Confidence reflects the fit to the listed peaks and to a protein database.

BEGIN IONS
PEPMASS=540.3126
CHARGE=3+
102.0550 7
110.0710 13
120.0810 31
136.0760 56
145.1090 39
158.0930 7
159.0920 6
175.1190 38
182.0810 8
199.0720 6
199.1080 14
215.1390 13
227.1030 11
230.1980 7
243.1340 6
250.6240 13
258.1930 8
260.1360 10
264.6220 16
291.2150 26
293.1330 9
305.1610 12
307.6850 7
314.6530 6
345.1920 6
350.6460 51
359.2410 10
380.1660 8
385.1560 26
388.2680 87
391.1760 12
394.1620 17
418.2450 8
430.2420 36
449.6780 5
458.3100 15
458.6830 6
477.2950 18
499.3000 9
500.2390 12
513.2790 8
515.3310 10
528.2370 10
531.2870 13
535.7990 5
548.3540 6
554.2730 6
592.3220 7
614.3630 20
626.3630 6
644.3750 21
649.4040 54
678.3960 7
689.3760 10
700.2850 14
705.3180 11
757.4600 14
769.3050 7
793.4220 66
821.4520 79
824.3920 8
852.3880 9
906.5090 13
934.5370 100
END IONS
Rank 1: (itraq4)-TLVGYDLVPEPK(itraq4)
How sure: 0.99
Intensity explained: 31%; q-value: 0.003; Organism: Mus musculus; Specificity: one end was not made by the enzyme; Order not fixed by the main ion series: T1-L2, P9-E10
Peak assignments: y1 = 291.22, y2 = 388.27, y4 = 614.36, y4^2 = 307.69, b2 = 359.24, b3 = 458.31, b4 = 515.33, b5 = 678.40, b6 = 793.42, b7 = 906.51, y3-18 = 499.30, immonium E = 102.06, immonium Y = 136.08, cleaved tag = 145.11

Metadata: Sampled organism(s): Mus musculus. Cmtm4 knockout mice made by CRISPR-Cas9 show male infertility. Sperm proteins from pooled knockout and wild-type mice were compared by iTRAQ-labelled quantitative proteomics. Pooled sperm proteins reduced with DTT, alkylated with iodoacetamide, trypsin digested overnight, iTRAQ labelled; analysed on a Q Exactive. Experimental condition: material: sperm; itraq mix: Cmtm4 knockout and wild type. Protease used: trypsin. The measurements were made on Q Exactive.